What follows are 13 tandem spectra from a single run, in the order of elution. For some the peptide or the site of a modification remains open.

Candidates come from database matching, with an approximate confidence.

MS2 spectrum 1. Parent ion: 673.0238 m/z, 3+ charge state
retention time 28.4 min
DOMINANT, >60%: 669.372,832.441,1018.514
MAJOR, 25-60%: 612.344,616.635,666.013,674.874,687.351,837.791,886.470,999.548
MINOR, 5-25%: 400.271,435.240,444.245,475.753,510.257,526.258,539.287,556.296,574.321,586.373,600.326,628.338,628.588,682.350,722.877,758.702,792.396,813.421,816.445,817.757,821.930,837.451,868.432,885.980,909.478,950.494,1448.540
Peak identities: y3 +RPK (400.271) | y5 +PD (612.344) | y6 +G (669.372) | y7 +Y (832.441) | y8 +W (1018.514) | b5 (574.321) | b8 +PQS (886.470) | b9 +I (999.548)
Peptide call: TVK[+57.0215]STPQSIWYGPDRPK
Confidence: speculative, 25%
Alternative assignments: [+57.0215]-TVKSTPQSIWYGPDRPK (speculative, 10%)
The fragments leave the site open.

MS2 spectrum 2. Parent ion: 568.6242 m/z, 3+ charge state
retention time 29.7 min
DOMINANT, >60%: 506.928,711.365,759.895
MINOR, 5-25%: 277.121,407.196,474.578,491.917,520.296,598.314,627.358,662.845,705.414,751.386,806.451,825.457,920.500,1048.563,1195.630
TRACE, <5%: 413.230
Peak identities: y4 (520.296) | y5 +K[+57.0215] (705.414) | y6 +T (806.451) | y7 +N (920.500) | y8 +Q (1048.563) | y9 +F (1195.630) | y9^2+ (598.314) | y10^2+ +E (662.845) | y11^2+ +P (711.365) | y11^3+ (474.578) | y12^2+ +P (759.895) | y12^3+ (506.928) | y12-NH3^2+ (751.386) | internal EF (277.121)
Peptide call: NAPPEFQNTK[+57.0215]LMTR
Confidence: fair, 75%

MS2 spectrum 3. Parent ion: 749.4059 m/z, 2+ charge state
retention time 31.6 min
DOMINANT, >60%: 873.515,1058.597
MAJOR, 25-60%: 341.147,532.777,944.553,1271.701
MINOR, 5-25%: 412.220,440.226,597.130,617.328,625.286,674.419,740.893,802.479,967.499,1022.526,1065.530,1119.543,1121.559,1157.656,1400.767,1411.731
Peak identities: y6 (674.419) | y7 +Q (802.479) | y8 +A (873.515) | y9 +A (944.553) | y10 +N (1058.597) | y11 +V (1157.656) | y12 +N (1271.701) | y13 +E (1400.767) | b3 +PEN (341.147) | b6 +VNA (625.286) | b11-H2O (1121.559) | parent-NH3^2+ (740.893)
Peptide call: PENVNAAQTTLLAR
Confidence: firm, 99%
PTMs: none; Chemical formula: C63H108N20O22; Calculated monoisotopic mass: 1496.7947 Da; Species: Arabidopsis thaliana

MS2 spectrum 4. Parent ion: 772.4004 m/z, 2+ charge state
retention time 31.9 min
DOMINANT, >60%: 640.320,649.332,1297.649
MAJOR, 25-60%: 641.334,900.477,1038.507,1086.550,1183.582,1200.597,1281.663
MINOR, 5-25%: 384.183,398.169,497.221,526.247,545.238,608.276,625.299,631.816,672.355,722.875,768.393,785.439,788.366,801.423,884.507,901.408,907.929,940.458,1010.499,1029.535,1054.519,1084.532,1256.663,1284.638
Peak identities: y6 (801.423) | y7 +V (900.477) | y8 +E (1029.535) | y9 +G (1086.550) | y10 +N (1200.597) | y11 +P (1297.649) | y11^2+ (649.332) | y12^2+ +F (722.875) | b11 (1284.638) | y10-NH3 (1183.582) | y11-H2O^2+ (640.320) | internal PNGE (398.169)
Peptide call: VFPNGEVQYLHP[+15.9949]K
Confidence: fair, 65%
Alternative assignments: VFPNGEVQYLH[+15.9949]PK (speculative, 5%)
The fragments leave the site open.

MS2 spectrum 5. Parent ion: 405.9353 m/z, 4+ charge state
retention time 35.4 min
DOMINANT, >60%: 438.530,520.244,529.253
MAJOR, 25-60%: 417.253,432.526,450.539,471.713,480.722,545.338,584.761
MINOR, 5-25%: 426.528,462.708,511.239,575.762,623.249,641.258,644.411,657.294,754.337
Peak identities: y3 +LER (417.253) | y4 +K (545.338) | y7^2+ +D[+23.9581]FE (480.722) | y8^2+ +P (529.253) | y10^3+ +YE (450.539) | y7-H2O^2+ (471.713) | y8-H2O^2+ (520.244) | y9-H2O^2+ (584.761) | internal PD[+23.9581]FEK (641.258) | internal PD[+23.9581]FEKL (754.337)
Peptide call: DGVYEPDFEKLER and an aluminium ion in place of three protons (+23.958 Da), position not fixed by the fragments
Confidence: tentative, 40%

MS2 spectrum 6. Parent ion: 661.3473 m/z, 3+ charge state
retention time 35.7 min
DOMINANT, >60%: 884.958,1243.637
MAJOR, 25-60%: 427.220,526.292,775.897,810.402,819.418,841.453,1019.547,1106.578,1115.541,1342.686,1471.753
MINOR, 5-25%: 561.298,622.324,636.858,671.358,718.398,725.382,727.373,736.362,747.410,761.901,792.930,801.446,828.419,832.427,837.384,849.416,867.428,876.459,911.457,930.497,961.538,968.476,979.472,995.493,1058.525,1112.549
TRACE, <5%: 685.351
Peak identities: y6 (810.402) | y7 +G (867.428) | y8 +T (968.476) | y9 +F (1115.541) | y10 +K (1243.637) | y10^2+ (622.324) | y12 +EV (1471.753) | y13^2+ +I (792.930) | y14^2+ +P (841.453) | y14^3+ (561.298) | y15^2+ +S (884.958) | y7-H2O (849.416) | y12-H2O^2+ (727.373) | y15-NH3^2+ (876.459) | internal SPIE (427.220)
Peptide call: NVSPIEVKFTGK[+57.0215]QSYDL
Confidence: fair, 65%

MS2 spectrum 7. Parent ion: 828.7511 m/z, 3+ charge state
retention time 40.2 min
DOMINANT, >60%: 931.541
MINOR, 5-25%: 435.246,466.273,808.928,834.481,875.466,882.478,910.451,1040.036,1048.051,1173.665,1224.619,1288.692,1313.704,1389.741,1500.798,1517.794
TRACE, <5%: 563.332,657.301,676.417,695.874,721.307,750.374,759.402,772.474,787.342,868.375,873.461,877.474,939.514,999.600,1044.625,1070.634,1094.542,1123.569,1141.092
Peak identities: y4 (563.332) | y5 +I (676.417) | y7 +SA (834.481) | y8 +P (931.541) | y8^2+ (466.273) | y9 +I (1044.625) | y10 +E (1173.665) | y11 +D (1288.692) | y12 +T (1389.741) | y13 +Q (1517.794) | y13^2+ (759.402) | y15^2+ +FV (882.478) | y17^2+ +W[+31.9898]L (1048.051) | b6 (721.307) | b7 +F (868.375) | y15-H2O^2+ (873.461) | b6-CH4SO (657.301)
Peptide call: GM[+15.9949]NAW[+31.9898]LFVQTDEIPSAIKPYR
Confidence: good, 90%
PTMs: oxidation on M2 and dioxidation on W5; Chemical formula: C112H170N28O34S; Calculated monoisotopic mass: 2483.2155 Da

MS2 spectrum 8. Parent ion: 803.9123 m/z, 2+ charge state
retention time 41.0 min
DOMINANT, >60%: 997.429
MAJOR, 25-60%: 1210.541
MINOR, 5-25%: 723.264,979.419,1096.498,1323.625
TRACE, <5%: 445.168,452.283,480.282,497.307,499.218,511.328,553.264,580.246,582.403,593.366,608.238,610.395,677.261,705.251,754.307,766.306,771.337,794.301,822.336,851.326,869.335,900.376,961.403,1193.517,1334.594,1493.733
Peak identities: y5 (553.264) | y6 +W[+31.9898] (771.337) | y7 +E (900.376) | y8 +P (997.429) | y8^2+ (499.218) | y9 +V (1096.498) | y10 +N (1210.541) | y11 +I (1323.625) | y13 +GI (1493.733) | b5 (511.328) | b6 +V (610.395) | y6-NH3 (754.307) | y8-H2O (979.419) | y10-NH3 (1193.517) | b6-NH3 (593.366) | a6 (582.403) | internal PEW[+31.9898]Y (608.238) | internal PEW[+31.9898]YD (723.264) | internal PEW[+31.9898]YDA (794.301)
Peptide call: IGIINVPEW[+31.9898]YDAGK
Confidence: good, 90%
PTMs: dioxidation on W9; Chemical formula: C74H111N17O23; Calculated monoisotopic mass: 1605.8039 Da

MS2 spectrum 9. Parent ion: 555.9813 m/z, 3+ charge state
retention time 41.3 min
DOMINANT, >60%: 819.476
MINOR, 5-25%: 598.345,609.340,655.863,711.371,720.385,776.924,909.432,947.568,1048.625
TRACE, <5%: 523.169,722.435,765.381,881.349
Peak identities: y5 (609.340) | y7 +PL (819.476) | y8 +K (947.568) | y9 +T (1048.625) | y10^2+ +F (598.345) | y11^2+ +D (655.863) | y12^2+ +E (720.385) | y13^2+ +L (776.924) | y12-H2O^2+ (711.371)
Peptide call: ILEDFTKPLSLSFR
Confidence: firm, 99%
PTMs: none; Chemical formula: C78H124N18O22; Calculated monoisotopic mass: 1664.9138 Da; Species: Arabidopsis thaliana

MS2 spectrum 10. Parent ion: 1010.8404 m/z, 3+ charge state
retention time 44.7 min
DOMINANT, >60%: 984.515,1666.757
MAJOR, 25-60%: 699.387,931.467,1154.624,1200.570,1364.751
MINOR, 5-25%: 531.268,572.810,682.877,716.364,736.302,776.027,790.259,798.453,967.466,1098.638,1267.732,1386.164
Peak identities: y6 (699.387) | y7 +V (798.453) | y9 +GE (984.515) | y11 +GL (1154.624) | y13 +PL (1364.751) | y13^2+ (682.877) | b6 (716.364) | b9 +GSA (931.467) | b12 +PGD (1200.570) | b16 (1666.757) | b19^2+ +PLG (967.466)
Peptide call: RPAYLDGSAPGDFGFDPLGLGEVPANLER
Confidence: good, 90%
PTMs: none; Chemical formula: C136H204N36O43; Calculated monoisotopic mass: 3029.4883 Da; Species: Arabidopsis thaliana

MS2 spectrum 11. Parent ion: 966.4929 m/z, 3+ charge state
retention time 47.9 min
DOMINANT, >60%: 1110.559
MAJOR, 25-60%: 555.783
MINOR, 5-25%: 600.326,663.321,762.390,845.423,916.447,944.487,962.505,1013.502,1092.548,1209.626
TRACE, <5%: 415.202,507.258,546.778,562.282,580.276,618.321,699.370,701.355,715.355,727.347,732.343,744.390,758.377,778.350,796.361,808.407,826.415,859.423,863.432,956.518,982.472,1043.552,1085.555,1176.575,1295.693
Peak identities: y9 (701.355) | y10 +G (758.377) | y11 +T (859.423) | y12 +G (916.447) | y13 +P (1013.502) | y13^2+ (507.258) | y14 +P (1110.559) | y14^2+ (555.783) | y15 +V (1209.626) | b8 (863.432) | b9 +V (962.505) | y14-H2O (1092.548) | y14-H2O^2+ (546.778) | b7-H2O (732.343) | b8-H2O (845.423) | b9-H2O (944.487) | internal PYATF (580.276) | internal PTGYML (663.321) | internal PYATFF (727.347)
Peptide call: SLPTGYMLVPYATFFVPPGTGGGGGGTPAK
Confidence: good, 90%
PTMs: none; Chemical formula: C135H201N31O38S; Calculated monoisotopic mass: 2896.4470 Da

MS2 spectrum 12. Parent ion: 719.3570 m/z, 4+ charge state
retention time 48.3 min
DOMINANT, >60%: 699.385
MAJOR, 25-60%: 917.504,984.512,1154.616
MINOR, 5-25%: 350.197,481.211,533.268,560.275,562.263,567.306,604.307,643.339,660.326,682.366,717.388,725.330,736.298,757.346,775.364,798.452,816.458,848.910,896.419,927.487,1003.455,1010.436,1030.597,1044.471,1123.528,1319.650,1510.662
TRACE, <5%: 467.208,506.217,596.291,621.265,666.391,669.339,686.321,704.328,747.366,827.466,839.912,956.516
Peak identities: y6 (699.385) | y6^2+ (350.197) | y7 +V (798.452) | y8 +E (927.487) | y9 +G (984.512) | y11 +GL (1154.616) | b5 (560.275) | b7 +GS (704.328) | b8 +A (775.364) | b11 +PGD (1044.471) | b15 (1510.662) | y6-NH3 (682.366) | b7-H2O (686.321) | b8-H2O (757.346)
Peptide call: PAYLDGSAPGDFGFDPLGLGEVPANLER
Confidence: good, 90%
PTMs: none; Chemical formula: C130H192N32O42; Calculated monoisotopic mass: 2873.3872 Da; Species: Arabidopsis thaliana

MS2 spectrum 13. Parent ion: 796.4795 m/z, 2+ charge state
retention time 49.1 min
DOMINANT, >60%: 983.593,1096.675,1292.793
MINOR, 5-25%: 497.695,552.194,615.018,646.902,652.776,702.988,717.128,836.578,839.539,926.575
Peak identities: y7 (839.539) | y8 +S (926.575) | y9 +G (983.593) | y10 +I (1096.675) | y12 +PV (1292.793) | y12^2+ (646.902)
Peptide call: DAIPVIGSPLVELLR
Confidence: good, 90%
PTMs: none; Chemical formula: C73H126N18O21; Calculated monoisotopic mass: 1590.9345 Da; Species: Arabidopsis thaliana

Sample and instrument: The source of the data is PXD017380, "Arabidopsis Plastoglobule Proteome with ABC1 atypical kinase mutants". The specimen is from Arabidopsis thaliana. Conditions of this sample: strain: Col-0; time: 2.5 weeks growth; medium: soil, 16 hour photoperiod. enzyme=trypsin. Measured on Q Exactive.